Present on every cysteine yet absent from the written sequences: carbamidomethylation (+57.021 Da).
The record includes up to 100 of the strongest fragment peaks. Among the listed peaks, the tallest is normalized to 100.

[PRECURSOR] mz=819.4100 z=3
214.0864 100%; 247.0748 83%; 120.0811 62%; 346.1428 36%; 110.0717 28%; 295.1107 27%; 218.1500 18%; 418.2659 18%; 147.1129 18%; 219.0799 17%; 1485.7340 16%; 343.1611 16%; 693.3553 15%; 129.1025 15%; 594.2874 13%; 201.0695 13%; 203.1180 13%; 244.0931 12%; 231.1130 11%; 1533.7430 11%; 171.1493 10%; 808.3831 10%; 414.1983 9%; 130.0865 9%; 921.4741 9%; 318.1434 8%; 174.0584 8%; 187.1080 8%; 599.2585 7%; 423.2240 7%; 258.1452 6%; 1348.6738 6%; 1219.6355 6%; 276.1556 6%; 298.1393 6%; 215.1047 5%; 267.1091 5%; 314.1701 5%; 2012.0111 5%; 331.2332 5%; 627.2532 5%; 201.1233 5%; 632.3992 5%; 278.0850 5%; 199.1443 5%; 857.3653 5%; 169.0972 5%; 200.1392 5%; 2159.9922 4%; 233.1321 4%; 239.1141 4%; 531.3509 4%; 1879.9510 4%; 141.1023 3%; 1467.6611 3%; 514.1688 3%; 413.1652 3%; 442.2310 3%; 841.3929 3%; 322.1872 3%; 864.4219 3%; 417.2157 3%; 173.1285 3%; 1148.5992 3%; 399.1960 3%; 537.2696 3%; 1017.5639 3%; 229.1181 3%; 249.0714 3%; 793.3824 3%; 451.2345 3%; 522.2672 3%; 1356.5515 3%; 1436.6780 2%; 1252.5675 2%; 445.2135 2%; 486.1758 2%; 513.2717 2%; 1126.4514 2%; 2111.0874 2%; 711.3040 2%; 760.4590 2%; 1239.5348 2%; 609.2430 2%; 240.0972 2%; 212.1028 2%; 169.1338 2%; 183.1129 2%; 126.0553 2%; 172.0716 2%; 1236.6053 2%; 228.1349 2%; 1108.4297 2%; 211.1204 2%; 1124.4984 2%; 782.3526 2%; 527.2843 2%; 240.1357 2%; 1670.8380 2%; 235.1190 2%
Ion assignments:
- y1 +K, 147.1129
- y2 +A, 218.1500
- y3 +I, 331.2332
- y4 +S, 418.2659
- y5 +I, 531.3509
- y6 +T, 632.3992
- y7 +Q, 760.4590
- y9 +EQ, 1017.5639
- y10 +M, 1148.5992
- y11 +A, 1219.6355
- y12 +E, 1348.6738
- y13 +H, 1485.7340
- y18, 2012.0111
- y19 +V, 2111.0874
- b2 +MD, 247.0748
- b3 +V, 346.1428
- b4 +V, 445.2135
- y1-H2O, 129.1025
- y1-NH3, 130.0865
- y2-H2O, 200.1392
- y2-NH3, 201.1233
- y17-NH3, 1879.9510
- a2, 219.0799
- a4, 417.2157
- int DVV, 314.1701
- int AIH, 322.1872
- int VDQ, 343.1611
- int DQVA, 414.1983
- int VVDQ, 442.2310
- H immonium, 110.0717
Peptide call: MDVVDQVAIHEAMEQQTISIAK
Match probability: 0.99
Modified residues: none | Precursor mass error: -0.2 ppm | From protein: DNA replication licensing factor MCM6 (LOC118270792, A0A2H1VSP1) | Taxon: Spodoptera frugiperda | Precursor neutral mass: 2455.208 Da | Residues the ladder does not order: M1-D2, D5-I9, E14-Q15

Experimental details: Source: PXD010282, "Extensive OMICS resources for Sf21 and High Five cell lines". The study covers Spodoptera frugiperda and Trichoplusia ni. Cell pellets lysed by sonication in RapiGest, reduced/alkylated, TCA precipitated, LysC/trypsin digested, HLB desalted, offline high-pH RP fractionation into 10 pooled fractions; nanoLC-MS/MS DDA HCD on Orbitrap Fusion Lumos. Conditions of this sample: strain: Sf21; material: cells; extract: tryptic peptides, high pH reversed-phase prefractionated; method: MaxQuant Andromeda peak list, HCD FTMS. The sample was digested using trypsin. Multiply charged fragments may be listed at their singly charged m/z, since the data were charge-deconvoluted.